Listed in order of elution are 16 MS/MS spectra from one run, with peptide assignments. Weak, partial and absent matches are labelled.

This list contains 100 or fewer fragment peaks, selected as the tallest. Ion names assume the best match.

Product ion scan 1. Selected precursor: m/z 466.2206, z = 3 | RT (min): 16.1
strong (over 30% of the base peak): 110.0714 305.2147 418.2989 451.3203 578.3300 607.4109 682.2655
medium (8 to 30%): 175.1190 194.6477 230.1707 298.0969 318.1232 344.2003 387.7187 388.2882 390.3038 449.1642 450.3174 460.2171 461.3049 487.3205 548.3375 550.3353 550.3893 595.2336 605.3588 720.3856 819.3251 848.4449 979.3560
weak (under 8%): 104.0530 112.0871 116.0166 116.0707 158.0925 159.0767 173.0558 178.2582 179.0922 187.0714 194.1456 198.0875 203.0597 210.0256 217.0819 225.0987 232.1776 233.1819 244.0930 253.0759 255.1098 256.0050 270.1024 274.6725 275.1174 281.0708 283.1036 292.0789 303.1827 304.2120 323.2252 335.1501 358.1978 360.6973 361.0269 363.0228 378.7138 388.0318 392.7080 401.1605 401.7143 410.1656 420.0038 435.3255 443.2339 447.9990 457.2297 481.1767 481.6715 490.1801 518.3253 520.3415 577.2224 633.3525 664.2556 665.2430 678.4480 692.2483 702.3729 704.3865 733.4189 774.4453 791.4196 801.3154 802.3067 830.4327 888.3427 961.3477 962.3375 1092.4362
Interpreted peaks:
ion	m/z
y1+ +R	175.1190
y2+ +C[+57.0215]	335.1501
y4+ +EM	595.2336
y5+ +S	682.2655
y6+ +H	819.3251
y6++	410.1656
y7+ +C[+57.0215]	979.3560
y7++	490.1801
b1+ +[+304.2071]-L	418.2989
b2+ +C[+57.0215]	578.3300
b3++ +H	358.1978
b4++ +S	401.7143
y1-NH3+	158.0925
y2-NH3+	318.1232
y3-NH3+	449.1642
y4-H2O+	577.2224
y5-H2O+	664.2556
y5-NH3+	665.2430
y6-H2O+	801.3154
y6-H2O++	401.1605
y7-H2O+	961.3477
y7-NH3+	962.3375
y7-H2O++	481.1767
y7-NH3++	481.6715
b4-H2O++	392.7080
b5-H2O++	457.2297
a1+	390.3038
a2+	550.3353
precursor-H2O+++	460.2171
internal-SE	217.0819
internal-HS	225.0987
internal-C[+57.0215]H-CO	270.1024
internal-MC[+57.0215]	292.0789
internal-C[+57.0215]H	298.0969
imm(M)	104.0530
imm(H)	110.0714
imm(R-NH3)	112.0871
whole tag	305.2147
Likeliest peptide: [+304.2071]-LC[+57.0215]HSEMC[+57.0215]R
Match confidence: 99%
Chemical formula: C49[13C]7H94N16[15N]2O17S3
Precursor mass error: +1.3 ppm
Organism: Mus musculus

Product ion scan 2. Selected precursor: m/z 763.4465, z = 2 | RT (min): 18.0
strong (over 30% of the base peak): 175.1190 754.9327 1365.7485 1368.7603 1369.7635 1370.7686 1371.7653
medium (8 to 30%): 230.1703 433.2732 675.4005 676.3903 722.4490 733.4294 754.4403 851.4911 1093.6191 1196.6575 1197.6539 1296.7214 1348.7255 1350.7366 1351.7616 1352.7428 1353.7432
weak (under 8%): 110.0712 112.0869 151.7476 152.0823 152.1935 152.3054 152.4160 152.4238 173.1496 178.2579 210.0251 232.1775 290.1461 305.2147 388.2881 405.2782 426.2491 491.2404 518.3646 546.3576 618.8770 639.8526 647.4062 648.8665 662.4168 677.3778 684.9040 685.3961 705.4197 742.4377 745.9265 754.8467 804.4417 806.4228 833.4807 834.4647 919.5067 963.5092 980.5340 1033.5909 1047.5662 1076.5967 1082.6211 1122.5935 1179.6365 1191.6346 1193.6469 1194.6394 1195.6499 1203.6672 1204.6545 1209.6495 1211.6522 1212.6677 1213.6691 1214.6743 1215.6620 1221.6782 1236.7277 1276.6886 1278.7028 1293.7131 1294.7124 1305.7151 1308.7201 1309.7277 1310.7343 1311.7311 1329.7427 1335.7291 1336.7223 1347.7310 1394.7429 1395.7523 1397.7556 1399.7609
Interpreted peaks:
ion	m/z
y1+ +R	175.1190
y2+ +D	290.1461
y3+ +K[+304.2071]	722.4490
y4+ +E	851.4911
y4++	426.2491
y5+ +E	980.5340
y6+ +L	1093.6191
b1+ +[+304.2071]-Q	433.2732
b2+ +L	546.3576
b3+ +E	675.4005
b4+ +E	804.4417
b5++ +K[+304.2071]	618.8770
b6+ +D	1351.7616
b6++	676.3903
y3-NH3+	705.4197
y4-H2O+	833.4807
y4-NH3+	834.4647
y5-NH3+	963.5092
y6-NH3+	1076.5967
a1+	405.2782
a2+	518.3646
a3+	647.4062
precursor-H2O++	754.4403
precursor-NH3++	754.9327
internal-EK[+304.2071]D	677.3778
internal-EEK[+304.2071]D	806.4228
imm(R-NH3)	112.0869
whole tag	305.2147
Likeliest peptide: [+304.2071]-QLEEK[+304.2071]DR
Match confidence: 99%
Chemical formula: C53[13C]14H114N14[15N]4O21
Precursor mass error: +1.8 ppm

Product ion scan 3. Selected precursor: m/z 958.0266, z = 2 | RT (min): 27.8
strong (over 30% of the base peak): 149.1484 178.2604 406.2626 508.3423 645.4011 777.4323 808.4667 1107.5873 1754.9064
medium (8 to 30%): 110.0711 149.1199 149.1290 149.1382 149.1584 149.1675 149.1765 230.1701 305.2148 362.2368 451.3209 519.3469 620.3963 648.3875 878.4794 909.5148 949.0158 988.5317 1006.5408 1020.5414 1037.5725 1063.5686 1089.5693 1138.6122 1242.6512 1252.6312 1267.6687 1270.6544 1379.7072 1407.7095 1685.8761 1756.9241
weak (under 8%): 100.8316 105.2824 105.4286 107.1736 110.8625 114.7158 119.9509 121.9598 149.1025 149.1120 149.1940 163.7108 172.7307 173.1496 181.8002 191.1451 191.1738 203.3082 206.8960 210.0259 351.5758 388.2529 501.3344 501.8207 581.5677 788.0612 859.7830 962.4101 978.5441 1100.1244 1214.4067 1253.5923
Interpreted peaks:
ion	m/z
y1+ +K[+304.2071]	451.3209
y2+ +G	508.3423
y3+ +H	645.4011
y4+ +Y	808.4667
y5+ +T	909.5148
y6+ +Q	1037.5725
y7+ +T	1138.6122
y8+ +E	1267.6687
b1+ +[+304.2071]-T	406.2626
b2+ +L	519.3469
b3+ +E	648.3875
b4+ +E	777.4323
b5+ +T	878.4794
b6+ +Q	1006.5408
b7+ +T	1107.5873
b8+ +Y	1270.6544
b9+ +H	1407.7095
y6-NH3+	1020.5414
b2-H2O+	501.3344
b6-H2O+	988.5317
b7-H2O+	1089.5693
b8-H2O+	1252.6312
a3+	620.3963
a6+	978.5441
a8+	1242.6512
a9+	1379.7072
precursor-H2O++	949.0158
imm(H)	110.0711
whole tag	305.2148
Likeliest peptide: [+304.2071]-TLEETQTYHGK[+304.2071]
Match confidence: 99%
Chemical formula: C72[13C]14H137N17[15N]4O27
Precursor mass error: +2.2 ppm
Organism: Mus musculus

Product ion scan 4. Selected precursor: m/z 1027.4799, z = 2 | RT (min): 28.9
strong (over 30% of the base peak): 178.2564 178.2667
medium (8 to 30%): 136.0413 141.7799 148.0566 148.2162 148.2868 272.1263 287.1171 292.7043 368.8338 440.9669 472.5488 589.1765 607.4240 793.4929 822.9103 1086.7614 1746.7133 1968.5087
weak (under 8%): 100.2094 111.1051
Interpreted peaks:
ion	m/z
y2+ +K[+304.2071]R	607.4240
y4+ +AD	793.4929
b5+	589.1765
Likeliest peptide: [+42.0106]-SDNDDIEVESDADK[+304.2071]R
Match confidence: 60%
Close rivals: anything else - 40%

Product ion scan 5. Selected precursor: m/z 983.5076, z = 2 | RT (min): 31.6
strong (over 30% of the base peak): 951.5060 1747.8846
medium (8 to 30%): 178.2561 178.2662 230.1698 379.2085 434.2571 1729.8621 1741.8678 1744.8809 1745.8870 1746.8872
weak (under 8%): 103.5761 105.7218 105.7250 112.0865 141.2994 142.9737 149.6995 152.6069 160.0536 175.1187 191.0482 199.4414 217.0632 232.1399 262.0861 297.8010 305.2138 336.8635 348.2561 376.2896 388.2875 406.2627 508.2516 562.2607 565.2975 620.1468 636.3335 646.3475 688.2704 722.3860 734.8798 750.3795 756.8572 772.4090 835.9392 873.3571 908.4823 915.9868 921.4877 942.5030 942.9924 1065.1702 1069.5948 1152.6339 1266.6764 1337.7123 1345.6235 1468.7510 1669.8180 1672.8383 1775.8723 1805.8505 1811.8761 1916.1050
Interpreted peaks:
ion	m/z
y1+ +R	175.1187
y2+ +G	232.1399
y3+ +F	379.2085
y4+ +E	508.2516
y6+ +K[+304.2071]E	1069.5948
b1+ +[+304.2071]-E	434.2571
b2+ +M	565.2975
b3+ +A	636.3335
b4+ +N	750.3795
y7-CH4SO+	1152.6339
y8-CH4SO+	1266.6764
y9-CH4SO+	1337.7123
y10-CH4SO+	1468.7510
a1+	406.2627
a4+	722.3860
precursor-CH4SO++	951.5060
imm(R-NH3)	112.0865
whole tag	305.2138
Likeliest peptide: [+304.2071]-EMANM[+15.9949]K[+304.2071]EEFGR
Match confidence: 90%
Chemical formula: C71[13C]14H138N18[15N]4O26S2
Precursor mass error: +3.1 ppm
Organism: Mus musculus

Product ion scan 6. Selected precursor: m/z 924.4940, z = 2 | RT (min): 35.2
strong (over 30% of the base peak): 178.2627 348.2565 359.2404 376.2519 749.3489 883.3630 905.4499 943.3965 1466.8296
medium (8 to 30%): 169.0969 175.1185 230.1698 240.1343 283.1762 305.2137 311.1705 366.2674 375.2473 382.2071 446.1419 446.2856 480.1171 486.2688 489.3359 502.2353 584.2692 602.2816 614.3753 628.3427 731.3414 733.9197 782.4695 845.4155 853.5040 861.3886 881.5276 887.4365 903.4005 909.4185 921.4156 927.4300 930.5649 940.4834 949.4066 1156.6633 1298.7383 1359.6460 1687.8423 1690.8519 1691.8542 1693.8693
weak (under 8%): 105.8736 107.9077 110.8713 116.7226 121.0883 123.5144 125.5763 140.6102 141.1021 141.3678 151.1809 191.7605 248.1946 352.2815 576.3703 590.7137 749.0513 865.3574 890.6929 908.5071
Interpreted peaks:
ion	m/z
y1+ +R	175.1185
y3+ +AL	359.2404
y6+ +PGD	628.3427
y9+ +PQS	940.4834
y14+	1359.6460
b1+ +[+304.2071]-A	376.2519
b2+ +I	489.3359
b3+ +S	576.3703
b7+	908.5071
a1+	348.2565
whole tag	305.2137
Likeliest peptide: [+304.2071]-AISSASSPQSPGDALR
Match confidence: 90%
Chemical formula: C71[13C]7H131N21[15N]2O28
Precursor mass error: +1.4 ppm
Organism: Mus musculus

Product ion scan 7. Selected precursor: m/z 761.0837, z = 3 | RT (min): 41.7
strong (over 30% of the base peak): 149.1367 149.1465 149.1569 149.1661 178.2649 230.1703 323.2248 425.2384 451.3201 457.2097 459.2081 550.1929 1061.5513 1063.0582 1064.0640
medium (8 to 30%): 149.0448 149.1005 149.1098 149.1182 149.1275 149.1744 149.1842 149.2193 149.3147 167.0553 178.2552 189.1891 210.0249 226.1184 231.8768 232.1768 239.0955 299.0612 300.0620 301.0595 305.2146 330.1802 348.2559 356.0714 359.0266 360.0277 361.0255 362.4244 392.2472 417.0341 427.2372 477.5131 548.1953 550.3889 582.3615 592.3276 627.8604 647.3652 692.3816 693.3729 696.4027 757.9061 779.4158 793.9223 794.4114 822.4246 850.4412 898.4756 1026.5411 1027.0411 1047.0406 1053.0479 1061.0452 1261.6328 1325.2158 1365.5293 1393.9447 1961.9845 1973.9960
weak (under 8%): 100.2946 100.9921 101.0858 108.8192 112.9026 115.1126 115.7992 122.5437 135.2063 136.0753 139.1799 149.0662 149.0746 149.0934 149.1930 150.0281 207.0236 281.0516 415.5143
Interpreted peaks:
ion	m/z
y1+ +K[+304.2071]	451.3201
y2+ +M	582.3615
y3+ +N	696.4027
y5+ +MA	898.4756
b1+ +[+304.2071]-S	392.2472
b3+ +AE	592.3276
b4+ +T	693.3729
b5+ +E	822.4246
b6++ +K[+304.2071]	627.8604
b7++ +E	692.3816
b8++ +M	757.9061
b10++ +AN	850.4412
whole tag	305.2146
Likeliest peptide: [+304.2071]-SAETEK[+304.2071]EMANMK[+304.2071]
Match confidence: 90%
Chemical formula: C78[13C]21H168N18[15N]6O31S2
Precursor mass error: +0.8 ppm

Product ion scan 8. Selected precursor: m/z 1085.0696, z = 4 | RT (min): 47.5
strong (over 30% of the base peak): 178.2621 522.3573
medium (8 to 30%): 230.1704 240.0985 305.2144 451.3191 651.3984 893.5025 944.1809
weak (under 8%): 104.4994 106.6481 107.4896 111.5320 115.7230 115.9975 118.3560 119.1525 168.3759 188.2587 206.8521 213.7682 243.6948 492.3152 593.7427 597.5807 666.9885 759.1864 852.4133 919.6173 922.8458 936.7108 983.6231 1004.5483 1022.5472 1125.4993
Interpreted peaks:
ion	m/z
y1+ +K[+304.2071]	451.3191
y2+ +A	522.3573
y3+ +E	651.3984
y5+ +NQ	893.5025
y6+ +E	1022.5472
b3+ +[+304.2071]-M[+15.9949]K[+304.2071]V	983.6231
b3++	492.3152
b17+++	944.1809
whole tag	305.2144
Likeliest peptide: [+304.2071]-M[+15.9949]K[+304.2071]VPVSGDVK[+304.2071]EETEEENVEQEENQEAK[+304.2071]
Match confidence: 90%
Chemical formula: C159[13C]28H306N38[15N]8O67S
Precursor mass error: +2.7 ppm
Organism: Mus musculus

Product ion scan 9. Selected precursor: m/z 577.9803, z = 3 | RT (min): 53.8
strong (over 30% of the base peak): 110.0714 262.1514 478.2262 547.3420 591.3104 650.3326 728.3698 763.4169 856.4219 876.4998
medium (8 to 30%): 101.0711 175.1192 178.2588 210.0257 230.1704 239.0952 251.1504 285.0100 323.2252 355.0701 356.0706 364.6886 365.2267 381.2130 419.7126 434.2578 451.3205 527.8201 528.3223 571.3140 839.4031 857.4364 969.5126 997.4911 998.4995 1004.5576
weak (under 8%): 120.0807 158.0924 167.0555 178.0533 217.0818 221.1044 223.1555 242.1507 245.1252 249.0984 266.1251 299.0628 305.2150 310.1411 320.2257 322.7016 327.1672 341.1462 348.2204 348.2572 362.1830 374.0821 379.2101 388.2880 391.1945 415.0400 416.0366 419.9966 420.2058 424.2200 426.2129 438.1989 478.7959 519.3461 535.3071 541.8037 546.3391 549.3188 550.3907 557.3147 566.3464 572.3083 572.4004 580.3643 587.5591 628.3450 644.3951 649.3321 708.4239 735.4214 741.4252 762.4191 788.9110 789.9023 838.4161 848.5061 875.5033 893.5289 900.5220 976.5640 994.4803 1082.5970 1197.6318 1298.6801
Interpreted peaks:
ion	m/z
y1+ +R	175.1192
y2+ +S	262.1514
y3+ +E	391.1945
y4+ +S	478.2262
y5+ +L	591.3104
y6+ +H	728.3698
y6++	364.6886
y7+ +Q	856.4219
y8+ +L	969.5126
y9+ +L	1082.5970
y9++	541.8037
y10+ +D	1197.6318
y11+ +T	1298.6801
b1+ +[+304.2071]-E	434.2578
b2+ +T	535.3071
b3+ +D	650.3326
b4+ +L	763.4169
b5+ +L	876.4998
b6+ +Q	1004.5576
b7++ +H	571.3140
y1-NH3+	158.0924
y2-NH3+	245.1252
y7-H2O+	838.4161
y7-NH3+	839.4031
y7-H2O++	419.7126
y7-NH3++	420.2058
a4+	735.4214
a5+	848.5061
a6+	976.5640
precursor-NH3+++	572.3083
internal-TD	217.0818
internal-HL-CO	223.1555
internal-LQ	242.1507
internal-HL	251.1504
internal-QH	266.1251
internal-LQH	379.2101
imm(Q)	101.0711
imm(H)	110.0714
whole tag	305.2150
Likeliest peptide: [+304.2071]-ETDLLQHLSESR
Match confidence: 99%
Chemical formula: C67[13C]7H123N19[15N]2O26
Precursor mass error: +3.9 ppm
Organism: Mus musculus

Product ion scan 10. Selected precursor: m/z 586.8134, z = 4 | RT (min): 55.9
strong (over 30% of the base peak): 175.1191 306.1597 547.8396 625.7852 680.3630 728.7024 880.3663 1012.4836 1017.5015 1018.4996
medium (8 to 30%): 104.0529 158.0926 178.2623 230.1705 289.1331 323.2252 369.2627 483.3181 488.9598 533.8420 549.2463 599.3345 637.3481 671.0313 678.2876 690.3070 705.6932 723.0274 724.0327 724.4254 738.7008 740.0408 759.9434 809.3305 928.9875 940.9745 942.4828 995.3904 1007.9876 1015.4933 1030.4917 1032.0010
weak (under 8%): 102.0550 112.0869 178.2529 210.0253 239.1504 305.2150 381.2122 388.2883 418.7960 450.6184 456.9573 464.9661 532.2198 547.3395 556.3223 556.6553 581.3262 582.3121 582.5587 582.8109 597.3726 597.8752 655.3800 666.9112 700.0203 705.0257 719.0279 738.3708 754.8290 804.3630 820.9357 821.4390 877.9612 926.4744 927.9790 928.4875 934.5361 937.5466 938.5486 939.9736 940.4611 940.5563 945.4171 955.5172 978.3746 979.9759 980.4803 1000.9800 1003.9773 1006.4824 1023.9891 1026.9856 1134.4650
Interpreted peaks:
ion	m/z
y1+ +R	175.1191
y2+ +M	306.1597
y4+ +NE	549.2463
y5+ +E	678.2876
y6+ +M	809.3305
y7+ +A	880.3663
y8+ +D	995.3904
y10++ +VR	625.7852
y11++ +E	690.3070
y12++ +E	754.8290
y13++ +V	804.3630
b1++ +[+304.2071]-K[+304.2071]	369.2627
b2++ +V	418.7960
b3++ +E	483.3181
b4++ +E	547.8396
b5++ +V	597.3726
b6+++ +R	450.6184
b7+++ +D	488.9598
b9+++ +AM	556.3223
b10+++ +E	599.3345
b11++ +N	955.5172
b11+++	637.3481
b12+++ +E	680.3630
y1-NH3+	158.0926
y2-NH3+	289.1331
y4-NH3+	532.2198
y8-NH3+	978.3746
y9-NH3+	1134.4650
b6-NH3++	666.9112
b7-NH3++	724.4254
b8-NH3++	759.9434
precursor-H2O++++	582.3121
precursor-NH3++++	582.5587
imm(E)	102.0550
imm(M)	104.0529
imm(R-NH3)	112.0869
whole tag	305.2150
b9+++ iso1	556.6553
precursor-NH3++++ iso1	582.8109
b5++ iso1	597.8752
Likeliest peptide: [+304.2071]-K[+304.2071]VEEVRDAMENEMR
Match confidence: 99%
Chemical formula: C85[13C]14H168N24[15N]4O32S2
Precursor mass error: +3.1 ppm
Organism: Mus musculus

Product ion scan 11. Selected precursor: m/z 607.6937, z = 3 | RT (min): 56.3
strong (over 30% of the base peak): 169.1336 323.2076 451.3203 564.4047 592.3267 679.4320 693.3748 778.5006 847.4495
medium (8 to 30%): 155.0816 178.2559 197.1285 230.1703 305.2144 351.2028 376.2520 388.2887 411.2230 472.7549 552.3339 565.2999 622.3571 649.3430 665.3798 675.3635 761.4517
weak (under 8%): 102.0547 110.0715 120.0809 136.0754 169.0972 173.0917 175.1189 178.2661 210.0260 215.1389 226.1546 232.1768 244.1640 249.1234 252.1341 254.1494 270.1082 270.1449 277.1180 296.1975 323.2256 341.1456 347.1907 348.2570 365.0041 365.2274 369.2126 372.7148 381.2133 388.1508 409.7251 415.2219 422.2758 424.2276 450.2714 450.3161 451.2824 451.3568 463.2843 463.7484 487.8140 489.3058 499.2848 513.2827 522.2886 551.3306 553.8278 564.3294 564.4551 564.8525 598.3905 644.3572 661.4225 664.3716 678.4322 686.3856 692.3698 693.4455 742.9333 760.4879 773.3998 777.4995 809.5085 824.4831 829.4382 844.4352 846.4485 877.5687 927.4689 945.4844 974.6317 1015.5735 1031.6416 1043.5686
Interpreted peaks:
ion	m/z
y1+ +K[+304.2071]	451.3203
y2+ +L	564.4047
y3+ +D	679.4320
y4+ +V	778.5006
y5+ +V	877.5687
y6++ +P	487.8140
y7+ +G	1031.6416
y8++ +P	564.8525
b1+ +[+304.2071]-A	376.2520
b2+ +S	463.2843
b3+ +E	592.3267
b4+ +T	693.3748
b6+ +PG	847.4495
b8+ +PV	1043.5686
y3-H2O+	661.4225
y4-H2O+	760.4879
b4-H2O+	675.3635
b6-H2O+	829.4382
a1+	348.2570
a3+	564.3294
a4+	665.3798
a8+	1015.5735
internal-PG	155.0816
internal-PV-CO	169.1336
internal-PV	197.1285
internal-PGP	252.1341
internal-GPV	254.1494
internal-PVV	296.1975
internal-PGPV	351.2028
internal-PVVD	411.2230
internal-PGPVV	450.2714
internal-PGPVVD	565.2999
imm(E)	102.0547
whole tag	305.2144
Likeliest peptide: [+304.2071]-ASETPGPVVDLK[+304.2071]
Match confidence: 99%
Chemical formula: C69[13C]14H139N15[15N]4O25
Precursor mass error: +2.9 ppm
Organism: Mus musculus

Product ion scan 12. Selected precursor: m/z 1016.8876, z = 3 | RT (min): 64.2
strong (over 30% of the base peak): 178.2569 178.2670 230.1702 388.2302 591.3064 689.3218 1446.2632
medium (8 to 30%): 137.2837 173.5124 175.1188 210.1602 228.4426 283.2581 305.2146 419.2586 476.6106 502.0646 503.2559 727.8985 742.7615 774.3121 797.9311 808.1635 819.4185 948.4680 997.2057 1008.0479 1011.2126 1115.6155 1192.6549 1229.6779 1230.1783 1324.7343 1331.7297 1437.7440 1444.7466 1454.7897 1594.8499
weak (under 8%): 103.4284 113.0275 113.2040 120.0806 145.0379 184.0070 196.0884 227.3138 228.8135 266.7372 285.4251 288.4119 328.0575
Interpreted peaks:
ion	m/z
y1+ +R	175.1188
y3+ +VN	388.2302
y4+ +D	503.2559
y6+ +GE	689.3218
y8+ +AK[+304.2071]	1192.6549
y10+ +YV	1454.7897
y10++	727.8985
y14++	1115.6155
y16++ +LD	1229.6779
b1+ +[+304.2071]-N	419.2586
b3+ +GD	591.3064
b5+ +LD	819.4185
b6+ +E	948.4680
b9+ +VK[+304.2071]D	1594.8499
b9++	797.9311
precursor-NH3+++	1011.2126
whole tag	305.2146
y16++ iso1	1230.1783
Likeliest peptide: [+304.2071]-NGDLDEVK[+304.2071]DYVAK[+304.2071]GEDVNR
Match confidence: 99%
Chemical formula: C113[13C]21H217N29[15N]6O44
Precursor mass error: +2.1 ppm
Organism: Mus musculus

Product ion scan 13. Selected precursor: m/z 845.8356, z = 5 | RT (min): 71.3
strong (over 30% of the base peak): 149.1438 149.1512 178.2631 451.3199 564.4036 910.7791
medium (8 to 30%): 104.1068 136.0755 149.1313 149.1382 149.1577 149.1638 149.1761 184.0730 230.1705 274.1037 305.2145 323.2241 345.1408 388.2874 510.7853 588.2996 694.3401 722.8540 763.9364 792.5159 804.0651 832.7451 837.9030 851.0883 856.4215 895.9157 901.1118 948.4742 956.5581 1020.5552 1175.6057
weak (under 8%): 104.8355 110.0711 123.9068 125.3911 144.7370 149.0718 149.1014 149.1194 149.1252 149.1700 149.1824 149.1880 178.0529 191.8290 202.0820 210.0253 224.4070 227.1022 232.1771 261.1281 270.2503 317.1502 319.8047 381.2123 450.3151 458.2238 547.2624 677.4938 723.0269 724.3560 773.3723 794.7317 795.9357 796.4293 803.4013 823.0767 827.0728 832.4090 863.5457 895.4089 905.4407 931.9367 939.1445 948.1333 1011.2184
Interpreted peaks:
ion	m/z
y1+ +K[+304.2071]	451.3199
y2+ +L	564.4036
b7+	1175.6057
b7++	588.2996
b9++ +PD	694.3401
b10++ +G	722.8540
b11++ +T	773.3723
b12++ +E	837.9030
internal-DGT	274.1037
imm(Y)	136.0755
whole tag	305.2145
Likeliest peptide: [+304.2071]-QREEQAEPDGTEVADK[+304.2071]AGYLM[+15.9949]GLNSAEM[+15.9949]LK[+304.2071]
Match confidence: 60%
Close rivals: anything else - 40%

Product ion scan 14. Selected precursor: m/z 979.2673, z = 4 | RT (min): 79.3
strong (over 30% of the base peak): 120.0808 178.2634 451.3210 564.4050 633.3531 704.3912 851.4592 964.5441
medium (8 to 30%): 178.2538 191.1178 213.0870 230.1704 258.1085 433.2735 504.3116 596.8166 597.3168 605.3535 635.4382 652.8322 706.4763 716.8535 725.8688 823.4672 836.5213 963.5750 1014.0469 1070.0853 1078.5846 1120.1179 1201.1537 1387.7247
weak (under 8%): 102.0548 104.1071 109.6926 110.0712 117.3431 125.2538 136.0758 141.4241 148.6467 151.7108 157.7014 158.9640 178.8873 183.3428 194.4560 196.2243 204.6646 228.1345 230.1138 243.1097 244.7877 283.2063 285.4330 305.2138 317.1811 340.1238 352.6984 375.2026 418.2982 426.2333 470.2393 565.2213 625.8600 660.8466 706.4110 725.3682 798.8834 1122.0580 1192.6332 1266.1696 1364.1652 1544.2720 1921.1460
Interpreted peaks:
ion	m/z
y1+ +K[+304.2071]	451.3210
y2+ +I	564.4050
y3+ +A	635.4382
y4+ +A	706.4763
y7+ +GAE	963.5750
b1+ +[+304.2071]-Q	433.2735
b2+ +A	504.3116
b3+ +E	633.3531
b4+ +A	704.3912
b5+ +F	851.4592
b6+ +L	964.5441
b7+ +N	1078.5846
b8+ +N	1192.6332
a3+	605.3535
a5+	823.4672
internal-LN	228.1345
internal-QE-CO	230.1138
internal-NQ	243.1097
internal-QE	258.1085
internal-FLN	375.2026
internal-LNNQ	470.2393
imm(E)	102.0548
imm(H)	110.0712
imm(F)	120.0808
imm(Y)	136.0758
whole tag	305.2138
Likeliest peptide: [+304.2071]-QAEAFLNNQEYVLAHTEM[+15.9949]PTTLEGAEAAIK[+304.2071]
Match confidence: 90%
Chemical formula: C160[13C]14H275N39[15N]4O56S
Precursor mass error: +8.6 ppm
Organism: Mus musculus

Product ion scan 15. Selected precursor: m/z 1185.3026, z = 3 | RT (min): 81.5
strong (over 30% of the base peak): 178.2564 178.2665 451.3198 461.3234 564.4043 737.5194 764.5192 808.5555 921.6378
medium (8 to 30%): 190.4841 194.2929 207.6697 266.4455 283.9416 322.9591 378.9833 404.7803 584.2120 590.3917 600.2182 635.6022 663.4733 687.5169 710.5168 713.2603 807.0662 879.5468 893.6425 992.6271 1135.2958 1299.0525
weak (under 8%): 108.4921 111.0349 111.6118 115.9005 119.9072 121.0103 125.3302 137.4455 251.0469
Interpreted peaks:
ion	m/z
y1+ +K[+304.2071]	451.3198
y2+ +I	564.4043
y3+ +V	663.4733
y4+ +T	764.5192
y5+ +D	879.5468
y6+ +L	992.6271
b1+ +[+304.2071]-K[+304.2071]	737.5194
b2+ +A	808.5555
b2++	404.7803
b3+ +I	921.6378
b3++	461.3234
a3+	893.6425
internal-PPGC[+57.0215]GD	584.2120
internal-PEEED	600.2182
Likeliest peptide: [+304.2071]-K[+304.2071]AIPPGC[+57.0215]GDEPEEEDESILDTVIK[+304.2071]
Match confidence: 90%
Chemical formula: C136[13C]21H256N30[15N]6O53S
Precursor mass error: +4.7 ppm
Organism: Mus musculus

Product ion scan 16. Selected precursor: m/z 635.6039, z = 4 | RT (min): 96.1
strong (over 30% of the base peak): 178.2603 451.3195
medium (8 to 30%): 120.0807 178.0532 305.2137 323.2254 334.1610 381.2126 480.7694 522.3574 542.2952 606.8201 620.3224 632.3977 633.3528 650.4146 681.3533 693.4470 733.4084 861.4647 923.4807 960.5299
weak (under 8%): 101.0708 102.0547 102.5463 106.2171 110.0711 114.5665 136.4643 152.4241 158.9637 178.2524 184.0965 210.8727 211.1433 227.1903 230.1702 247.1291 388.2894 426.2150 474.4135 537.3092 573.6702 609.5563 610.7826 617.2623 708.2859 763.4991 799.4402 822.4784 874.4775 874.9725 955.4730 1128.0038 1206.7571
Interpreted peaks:
ion	m/z
y1+ +K[+304.2071]	451.3195
y2+ +A	522.3574
y3+ +Q	650.4146
y4+ +L	763.4991
b3+ +[+304.2071]-AQE	633.3528
b5+ +VE	861.4647
b6+ +V	960.5299
imm(Q)	101.0708
imm(E)	102.0547
whole tag	305.2137
Likeliest peptide: [+304.2071]-AQEVEVLLSENEMLQAK[+304.2071]
Match confidence: 90%
Chemical formula: C98[13C]14H189N23[15N]4O36S
Precursor mass error: +0.2 ppm
Organism: Mus musculus

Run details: The sample was taken from Mus musculus. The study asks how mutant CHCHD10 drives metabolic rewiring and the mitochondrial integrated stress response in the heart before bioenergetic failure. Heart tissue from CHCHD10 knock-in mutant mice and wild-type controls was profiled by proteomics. Experimental condition: material: heart. Digestion enzyme: trypsin. The measurements used Orbitrap Fusion Lumos as the mass spectrometer and HCD for fragmentation.